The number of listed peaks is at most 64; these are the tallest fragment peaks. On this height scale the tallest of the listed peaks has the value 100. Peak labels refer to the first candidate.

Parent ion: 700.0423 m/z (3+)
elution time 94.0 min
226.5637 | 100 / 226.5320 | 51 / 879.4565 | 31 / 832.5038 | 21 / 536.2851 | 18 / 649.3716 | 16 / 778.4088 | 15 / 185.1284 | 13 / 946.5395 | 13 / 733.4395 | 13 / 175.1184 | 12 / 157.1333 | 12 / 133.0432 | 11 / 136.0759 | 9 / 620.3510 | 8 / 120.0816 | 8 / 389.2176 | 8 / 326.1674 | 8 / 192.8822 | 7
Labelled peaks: 175.1184 [y1 +R] | 389.2176 [y3 +VD] | 536.2851 [y4 +F] | 649.3716 [y5 +I] | 778.4088 [y6 +E] | 879.4565 [y7 +T] | 185.1284 [b2 +AI] | 620.3510 [b6] | 733.4395 [b7 +L] | 832.5038 [b8 +V] | 946.5395 [b9 +N] | 157.1333 [a2] | 120.0816 [imm F] | 133.0432 [imm C(cam)]
Candidates, best first: {"AIVAHQLVNC(cam)LTEIFVDR": "99%"}
Modifications: carbamidomethylation on C10
Elemental formula: C93H152N26O27S
Monoisotopic mass: 2097.1041 Da
Share of listed intensity explained: 53%
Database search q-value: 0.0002
Neutral mass: 2097.105 Da
Residues whose order the peaks leave open: A1-I2, V3-Q6, C10-L11, V16-D17

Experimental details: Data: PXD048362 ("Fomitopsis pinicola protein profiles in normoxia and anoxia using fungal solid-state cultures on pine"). The biological source of the sample is Fomitopsis pinicola. Cleavage enzyme: trypsin. Data were collected on Orbitrap Exploris 480.